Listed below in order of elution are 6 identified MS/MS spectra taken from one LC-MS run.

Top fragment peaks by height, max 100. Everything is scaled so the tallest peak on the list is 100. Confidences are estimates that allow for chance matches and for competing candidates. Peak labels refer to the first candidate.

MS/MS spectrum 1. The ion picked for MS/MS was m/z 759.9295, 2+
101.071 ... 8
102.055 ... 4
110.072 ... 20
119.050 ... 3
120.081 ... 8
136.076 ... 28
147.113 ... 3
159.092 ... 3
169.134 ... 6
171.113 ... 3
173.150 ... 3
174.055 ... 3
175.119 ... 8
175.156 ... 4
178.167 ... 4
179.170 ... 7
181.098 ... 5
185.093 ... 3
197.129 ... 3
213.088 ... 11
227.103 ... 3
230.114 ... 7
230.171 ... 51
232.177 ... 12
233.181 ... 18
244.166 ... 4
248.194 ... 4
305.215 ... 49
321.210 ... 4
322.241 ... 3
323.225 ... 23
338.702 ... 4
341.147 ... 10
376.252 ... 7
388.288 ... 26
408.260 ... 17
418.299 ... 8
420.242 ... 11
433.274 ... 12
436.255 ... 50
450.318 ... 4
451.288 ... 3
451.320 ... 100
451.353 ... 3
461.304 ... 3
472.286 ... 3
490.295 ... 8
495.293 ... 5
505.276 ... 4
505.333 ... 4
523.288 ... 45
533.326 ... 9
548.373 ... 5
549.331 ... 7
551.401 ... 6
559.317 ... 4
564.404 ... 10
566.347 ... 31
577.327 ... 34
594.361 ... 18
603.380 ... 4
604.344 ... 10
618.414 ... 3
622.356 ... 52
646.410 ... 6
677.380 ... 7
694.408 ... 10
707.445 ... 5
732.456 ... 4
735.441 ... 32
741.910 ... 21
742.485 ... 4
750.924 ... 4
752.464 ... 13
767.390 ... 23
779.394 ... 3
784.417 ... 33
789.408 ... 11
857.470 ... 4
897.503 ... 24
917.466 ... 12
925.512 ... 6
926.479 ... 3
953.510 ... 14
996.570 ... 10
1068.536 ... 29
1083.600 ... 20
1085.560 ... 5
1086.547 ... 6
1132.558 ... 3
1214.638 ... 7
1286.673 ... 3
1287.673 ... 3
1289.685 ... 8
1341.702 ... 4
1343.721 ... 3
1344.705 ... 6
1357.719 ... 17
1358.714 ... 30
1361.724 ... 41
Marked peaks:
451.320: y1
566.347: y2
784.417: y3
897.503: y4
996.570: y5
1083.600: y6
436.255: b1
523.288: b2
622.356: b3
735.441: b4
953.510: b5
1068.536: b6
767.390: y3-NH3
505.276: b2-H2O
604.344: b3-H2O
408.260: a1
495.293: a2
594.361: a3
707.445: a4
925.512: a5
750.924: p-H2O^2
159.092: Imm-W
305.215: cleaved tag
Top candidate: (tmtpro)-MSVIW(diox)DK(tmtpro)
Reliability: probable, 90%
PTMs: a TMTpro tag on the N-terminus, dioxidation on W5 and a TMTpro tag on K7
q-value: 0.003

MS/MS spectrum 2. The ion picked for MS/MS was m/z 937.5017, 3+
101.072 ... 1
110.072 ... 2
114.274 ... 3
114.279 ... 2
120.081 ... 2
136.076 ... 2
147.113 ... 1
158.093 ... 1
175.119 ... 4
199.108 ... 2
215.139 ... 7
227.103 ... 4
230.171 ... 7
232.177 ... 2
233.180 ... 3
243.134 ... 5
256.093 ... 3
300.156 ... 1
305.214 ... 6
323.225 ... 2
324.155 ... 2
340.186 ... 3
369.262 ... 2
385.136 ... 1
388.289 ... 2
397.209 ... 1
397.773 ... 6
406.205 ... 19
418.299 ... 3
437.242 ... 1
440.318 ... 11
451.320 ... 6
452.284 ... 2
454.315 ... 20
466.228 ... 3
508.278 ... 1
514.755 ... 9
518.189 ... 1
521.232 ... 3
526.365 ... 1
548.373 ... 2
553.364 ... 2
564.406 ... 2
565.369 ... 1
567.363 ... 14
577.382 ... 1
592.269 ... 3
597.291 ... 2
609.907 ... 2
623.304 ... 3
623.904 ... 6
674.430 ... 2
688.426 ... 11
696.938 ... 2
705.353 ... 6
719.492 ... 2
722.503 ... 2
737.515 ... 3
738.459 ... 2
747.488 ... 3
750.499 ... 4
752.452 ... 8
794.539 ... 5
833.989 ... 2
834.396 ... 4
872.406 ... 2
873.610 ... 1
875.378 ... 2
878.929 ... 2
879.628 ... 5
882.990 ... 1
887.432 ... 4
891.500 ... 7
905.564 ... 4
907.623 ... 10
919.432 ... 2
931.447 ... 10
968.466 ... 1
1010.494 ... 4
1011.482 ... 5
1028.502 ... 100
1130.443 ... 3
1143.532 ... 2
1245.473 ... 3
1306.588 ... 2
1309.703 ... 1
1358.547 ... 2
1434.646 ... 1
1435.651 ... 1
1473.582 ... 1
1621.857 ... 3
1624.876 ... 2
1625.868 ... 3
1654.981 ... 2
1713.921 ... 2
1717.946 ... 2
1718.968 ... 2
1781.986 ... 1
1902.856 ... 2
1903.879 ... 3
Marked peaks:
175.119: y1
406.205: y4
521.232: y5
592.269: y6
705.353: y7
834.396: y8
931.447: y9
466.228: y9^2
1028.502: y10
514.755: y10^2
1143.532: y11
1306.588: y12
1434.646: y13
737.515: b1
369.262: b1^2
794.539: b2
397.773: b2^2
907.623: b3
454.315: b3^2
567.363: b5^2
623.904: b6^2
688.426: b7^2
752.452: b8^2
833.989: b9^2
1781.986: b10
891.500: b10^2
158.093: y1-NH3
1010.494: y10-H2O
1011.482: y10-NH3
882.990: b10-NH3^2
879.628: a3
199.108: internal PE-CO
215.139: internal EL-CO
227.103: internal PE
243.134: internal EL
300.156: internal LAD
324.155: internal PPE
340.186: internal IPE
397.209: internal GIPE
437.242: internal PPEL
508.278: internal PPELA
597.291: internal PELEQ
623.304: internal PPELAD
101.072: Imm-Q
136.076: Imm-Y
305.214: cleaved tag
1435.651: y13 13C
Top candidate: (tmtpro)-K(tmtpro)GIPELEQYDPPELADSSGR isolated at M+1
Reliability: confident, 99%
PTMs: a TMTpro tag on the N-terminus and a TMTpro tag on K1
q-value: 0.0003

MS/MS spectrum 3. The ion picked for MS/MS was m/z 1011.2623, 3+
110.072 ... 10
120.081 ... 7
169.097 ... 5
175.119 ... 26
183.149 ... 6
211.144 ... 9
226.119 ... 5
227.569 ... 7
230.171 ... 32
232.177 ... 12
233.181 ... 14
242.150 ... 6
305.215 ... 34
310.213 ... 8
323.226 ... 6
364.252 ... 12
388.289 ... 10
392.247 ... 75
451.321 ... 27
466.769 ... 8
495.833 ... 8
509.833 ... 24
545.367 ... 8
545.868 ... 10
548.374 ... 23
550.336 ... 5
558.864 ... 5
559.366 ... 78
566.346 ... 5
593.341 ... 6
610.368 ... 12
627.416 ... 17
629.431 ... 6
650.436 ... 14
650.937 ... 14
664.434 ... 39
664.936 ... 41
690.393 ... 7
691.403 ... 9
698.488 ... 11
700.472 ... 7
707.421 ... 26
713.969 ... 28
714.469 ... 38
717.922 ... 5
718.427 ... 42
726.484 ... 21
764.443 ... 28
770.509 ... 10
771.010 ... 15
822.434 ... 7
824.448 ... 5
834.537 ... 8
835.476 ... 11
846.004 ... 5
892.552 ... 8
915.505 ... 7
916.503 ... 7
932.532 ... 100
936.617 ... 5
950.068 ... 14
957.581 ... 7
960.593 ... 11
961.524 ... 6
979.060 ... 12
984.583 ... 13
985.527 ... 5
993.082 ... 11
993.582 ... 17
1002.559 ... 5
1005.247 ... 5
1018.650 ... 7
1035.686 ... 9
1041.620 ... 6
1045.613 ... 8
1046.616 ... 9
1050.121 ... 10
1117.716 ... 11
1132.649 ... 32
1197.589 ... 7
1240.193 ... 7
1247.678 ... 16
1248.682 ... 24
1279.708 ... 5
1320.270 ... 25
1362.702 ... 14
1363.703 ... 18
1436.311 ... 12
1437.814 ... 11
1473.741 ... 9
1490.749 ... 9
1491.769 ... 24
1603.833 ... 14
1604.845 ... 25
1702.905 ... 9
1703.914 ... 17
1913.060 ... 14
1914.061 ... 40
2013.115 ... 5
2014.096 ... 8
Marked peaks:
175.119: y1
610.368: y5
707.421: y6
764.443: y7
835.476: y8
932.532: y9
466.769: y9^2
1045.613: y10
1132.649: y11
1247.678: y12
1362.702: y13
1490.749: y14
1603.833: y15
1702.905: y16
1913.060: y18
392.247: b1
1018.650: b4
509.833: b4^2
1117.716: b5
559.366: b5^2
664.434: b7^2
713.969: b8^2
770.509: b9^2
834.537: b10^2
993.082: b13^2
593.341: y5-NH3
690.393: y6-NH3
915.505: y9-NH3
1473.741: y14-NH3
364.252: a1
169.097: internal PA
183.149: internal PI-CO
211.144: internal PI
226.119: internal PQ
242.150: internal IQ
310.213: internal VPI
627.416: internal PPK(tmtpro)
629.431: internal PK(tmtpro)V
726.484: internal PPK(tmtpro)V
936.617: internal PPK(tmtpro)VPI
305.215: cleaved tag
664.936: b7^2 13C
691.403: y6-NH3 13C
714.469: b8^2 13C
771.010: b9^2 13C
916.503: y9-NH3 13C
993.582: b13^2 13C
1046.616: y10 13C
1248.682: y12 13C
1363.703: y13 13C
1604.845: y15 13C
1703.914: y16 13C
1914.061: y18 13C
Top candidate: (tmtpro)-SPPK(tmtpro)VPIVIQDDSLPAGPPPQIR isolated at M+2
Reliability: probable, 90%
Other candidates: (tmtpro)-SPPK(tmtpro)VPIVIQ(deam)DDSLPAGPPPQIR isolated at M+1, unlikely, 5%
PTMs: a TMTpro tag on the N-terminus and a TMTpro tag on K4
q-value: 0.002

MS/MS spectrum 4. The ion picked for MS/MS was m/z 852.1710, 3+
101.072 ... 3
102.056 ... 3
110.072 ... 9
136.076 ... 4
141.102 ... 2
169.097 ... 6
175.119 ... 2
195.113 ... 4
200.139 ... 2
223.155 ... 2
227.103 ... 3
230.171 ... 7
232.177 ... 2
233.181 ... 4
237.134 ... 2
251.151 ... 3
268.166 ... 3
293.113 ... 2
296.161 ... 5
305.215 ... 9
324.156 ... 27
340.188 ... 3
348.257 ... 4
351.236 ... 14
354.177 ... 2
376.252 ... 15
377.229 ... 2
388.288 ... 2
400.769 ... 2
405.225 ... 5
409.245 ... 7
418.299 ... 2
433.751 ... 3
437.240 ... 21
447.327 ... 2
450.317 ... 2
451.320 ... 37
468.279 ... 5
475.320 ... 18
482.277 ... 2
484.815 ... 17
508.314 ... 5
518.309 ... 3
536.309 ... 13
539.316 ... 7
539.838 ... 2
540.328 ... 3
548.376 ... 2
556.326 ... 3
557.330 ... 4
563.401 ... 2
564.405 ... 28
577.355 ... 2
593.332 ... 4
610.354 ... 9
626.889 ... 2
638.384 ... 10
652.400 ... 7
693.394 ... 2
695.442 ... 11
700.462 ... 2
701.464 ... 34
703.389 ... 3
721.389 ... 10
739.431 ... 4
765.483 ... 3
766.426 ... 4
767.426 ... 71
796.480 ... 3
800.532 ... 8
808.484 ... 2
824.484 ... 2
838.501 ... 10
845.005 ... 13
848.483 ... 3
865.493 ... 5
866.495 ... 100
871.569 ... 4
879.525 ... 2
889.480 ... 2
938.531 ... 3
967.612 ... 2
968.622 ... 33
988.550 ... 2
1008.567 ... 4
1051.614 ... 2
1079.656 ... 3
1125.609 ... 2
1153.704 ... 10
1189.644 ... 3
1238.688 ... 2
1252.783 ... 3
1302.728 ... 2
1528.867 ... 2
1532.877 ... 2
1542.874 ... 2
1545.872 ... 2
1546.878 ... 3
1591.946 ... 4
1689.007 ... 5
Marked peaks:
451.320: y1
564.405: y2
701.464: y3
351.236: y3^2
800.532: y4
400.769: y4^2
871.569: y5
968.622: y6
484.815: y6^2
1153.704: y8
577.355: y8^2
626.889: y9^2
1591.946: y12
796.480: y12^2
1689.007: y13
845.005: y13^2
376.252: b1
475.320: b2
638.384: b3
767.426: b4
866.495: b5
1189.644: b8
1302.728: b9
1079.656: y7-NH3
540.328: y7-NH3^2
848.483: b5-H2O
348.257: a1
447.327: a2
739.431: a4
838.501: a5
141.102: internal PA-CO
169.097: internal PA
195.113: internal PP
223.155: internal HL-CO
227.103: internal PE
237.134: internal VH
251.151: internal HL
268.166: internal PAV
293.113: internal YE
324.156: internal PPE
340.188: internal PEL
354.177: internal GQPA
405.225: internal PAVH
437.240: internal PPEL
518.309: internal PAVHL
536.309: internal PPELV
593.332: internal PPELVG
101.072: Imm-Q
102.056: Imm-E
110.072: Imm-H
136.076: Imm-Y
305.215: cleaved tag
Top candidate: (tmtpro)-AVYEVPPELVGQPAVHLK(tmtpro)
Reliability: confident, 99%
PTMs: a TMTpro tag on the N-terminus and a TMTpro tag on K18
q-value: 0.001

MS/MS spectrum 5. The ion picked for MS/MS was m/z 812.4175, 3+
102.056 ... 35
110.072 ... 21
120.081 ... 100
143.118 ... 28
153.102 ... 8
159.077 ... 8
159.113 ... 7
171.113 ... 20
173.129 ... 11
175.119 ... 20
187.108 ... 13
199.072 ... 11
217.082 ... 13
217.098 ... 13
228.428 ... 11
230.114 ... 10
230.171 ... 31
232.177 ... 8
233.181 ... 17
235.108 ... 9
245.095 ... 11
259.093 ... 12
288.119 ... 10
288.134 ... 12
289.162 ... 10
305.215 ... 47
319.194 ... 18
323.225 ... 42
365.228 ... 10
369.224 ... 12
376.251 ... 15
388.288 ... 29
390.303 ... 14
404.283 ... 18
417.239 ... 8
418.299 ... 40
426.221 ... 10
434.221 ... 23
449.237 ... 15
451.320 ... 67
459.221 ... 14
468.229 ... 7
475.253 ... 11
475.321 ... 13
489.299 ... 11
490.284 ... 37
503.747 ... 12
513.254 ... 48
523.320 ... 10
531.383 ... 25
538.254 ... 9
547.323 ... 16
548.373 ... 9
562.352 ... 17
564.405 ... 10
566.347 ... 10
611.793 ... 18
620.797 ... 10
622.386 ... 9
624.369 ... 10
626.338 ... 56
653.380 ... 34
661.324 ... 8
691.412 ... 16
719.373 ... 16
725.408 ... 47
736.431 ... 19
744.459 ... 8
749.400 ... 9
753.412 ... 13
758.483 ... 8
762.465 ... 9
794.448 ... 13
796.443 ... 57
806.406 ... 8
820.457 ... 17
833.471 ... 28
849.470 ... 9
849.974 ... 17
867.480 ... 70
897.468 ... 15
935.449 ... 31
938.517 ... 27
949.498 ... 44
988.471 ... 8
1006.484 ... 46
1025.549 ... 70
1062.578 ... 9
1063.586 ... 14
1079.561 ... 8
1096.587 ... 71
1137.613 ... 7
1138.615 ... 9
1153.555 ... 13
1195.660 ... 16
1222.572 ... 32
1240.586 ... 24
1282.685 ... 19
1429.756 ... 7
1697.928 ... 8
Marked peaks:
451.320: y1
566.347: y2
653.380: y3
897.468: y5
449.237: y5^2
418.299: b1
531.383: b2
691.412: b3
820.457: b4
949.498: b5
1062.578: b6
833.471: y5-CH4SO
417.239: y5-CH4SO^2
390.303: a1
102.056: Imm-E
305.215: cleaved tag
1063.586: b6 13C
Top candidate: (tmtpro)-LLC(cam)EELC(cam)SLNPM(ox)SDK(tmtpro) isolated at M+2
Reliability: probable, 85%
PTMs: a TMTpro tag on the N-terminus, carbamidomethylation on C3, carbamidomethylation on C7, oxidation on M12 and a TMTpro tag on K15
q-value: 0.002

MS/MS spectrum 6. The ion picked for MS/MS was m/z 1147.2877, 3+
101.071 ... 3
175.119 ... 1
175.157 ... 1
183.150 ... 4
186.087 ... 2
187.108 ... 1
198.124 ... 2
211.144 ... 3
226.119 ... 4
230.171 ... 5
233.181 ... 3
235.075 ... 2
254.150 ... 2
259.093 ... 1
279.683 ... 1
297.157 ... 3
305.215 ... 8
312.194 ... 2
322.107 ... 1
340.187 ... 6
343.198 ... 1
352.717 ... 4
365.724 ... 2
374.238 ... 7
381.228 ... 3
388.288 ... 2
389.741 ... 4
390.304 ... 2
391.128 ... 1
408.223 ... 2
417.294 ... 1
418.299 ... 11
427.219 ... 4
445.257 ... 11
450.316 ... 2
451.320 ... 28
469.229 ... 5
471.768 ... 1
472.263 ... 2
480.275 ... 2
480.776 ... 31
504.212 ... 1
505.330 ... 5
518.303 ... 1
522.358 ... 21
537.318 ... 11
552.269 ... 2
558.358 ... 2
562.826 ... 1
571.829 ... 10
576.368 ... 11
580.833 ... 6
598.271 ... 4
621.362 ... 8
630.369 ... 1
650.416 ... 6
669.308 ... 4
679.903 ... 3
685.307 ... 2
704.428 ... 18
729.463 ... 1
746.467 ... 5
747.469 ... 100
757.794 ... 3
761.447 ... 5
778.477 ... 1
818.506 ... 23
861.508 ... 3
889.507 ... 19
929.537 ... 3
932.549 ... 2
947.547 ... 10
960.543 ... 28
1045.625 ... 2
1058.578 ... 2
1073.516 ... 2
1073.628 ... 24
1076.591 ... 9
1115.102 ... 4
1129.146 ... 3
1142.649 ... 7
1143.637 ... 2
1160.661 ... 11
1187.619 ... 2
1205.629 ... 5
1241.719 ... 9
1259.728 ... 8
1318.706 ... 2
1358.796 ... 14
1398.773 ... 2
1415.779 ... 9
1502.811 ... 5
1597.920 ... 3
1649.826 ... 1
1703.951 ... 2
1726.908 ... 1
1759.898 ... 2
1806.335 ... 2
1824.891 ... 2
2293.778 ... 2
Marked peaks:
451.320: y1
522.358: y2
650.416: y3
747.469: y4
374.238: y4^2
818.506: y5
947.547: y6
1076.591: y7
1205.629: y8
1318.706: y9
1415.779: y10
1502.811: y11
1649.826: y12
418.299: b1
505.330: b2
576.368: b3
704.428: b4
761.447: b5
889.507: b6
960.543: b7
1073.628: b8
1160.661: b9
1259.728: b10
1358.796: b11
729.463: y4-H2O
365.724: y4-NH3^2
929.537: y6-H2O
1058.578: y7-H2O
1187.619: y8-H2O
1759.898: y14-CH4SO
558.358: b3-H2O
1142.649: b9-H2O
1143.637: b9-NH3
1241.719: b10-H2O
1597.920: b14-H2O
390.304: a1
861.508: a6
932.549: a7
183.150: internal PL-CO
186.087: internal QG
187.108: internal SV
198.124: internal PQ-CO
211.144: internal PL
226.119: internal PQ
235.075: internal SM(ox)
259.093: internal EE
297.157: internal APQ
322.107: internal SSM(ox)
340.187: internal PLE
343.198: internal SVVG
427.219: internal SPLE
469.229: internal PLEE
598.271: internal PLEEE
669.308: internal PLEEEA
101.071: Imm-Q
305.215: cleaved tag
Top candidate: (tmtpro)-LSAQGQAISVVGSLSSM(ox)SPLEEEAPQAK(tmtpro) isolated at M+1
Reliability: confident, 99%
PTMs: a TMTpro tag on the N-terminus, oxidation on M17 and a TMTpro tag on K28
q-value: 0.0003

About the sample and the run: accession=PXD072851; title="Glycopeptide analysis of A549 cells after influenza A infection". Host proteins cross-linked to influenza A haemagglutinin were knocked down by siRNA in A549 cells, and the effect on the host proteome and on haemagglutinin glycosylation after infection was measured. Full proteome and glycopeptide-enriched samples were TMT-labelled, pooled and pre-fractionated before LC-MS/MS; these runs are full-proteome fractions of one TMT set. Cells lysed in strong lysis buffer, trypsin digestion, TMT labelling, glycopeptide enrichment with phenylboronic acid beads (glyco proteome), off-line pre-fractionation, nano-LC-MS/MS on Orbitrap (Q Exactive Plus / Exploris 480). Conditions of this sample: organism: Homo sapiens; influenza A virus; strain: A549; material: cells; fraction: F14. The proteins underwent trypsin digestion. How were the ions fragmented? By HCD.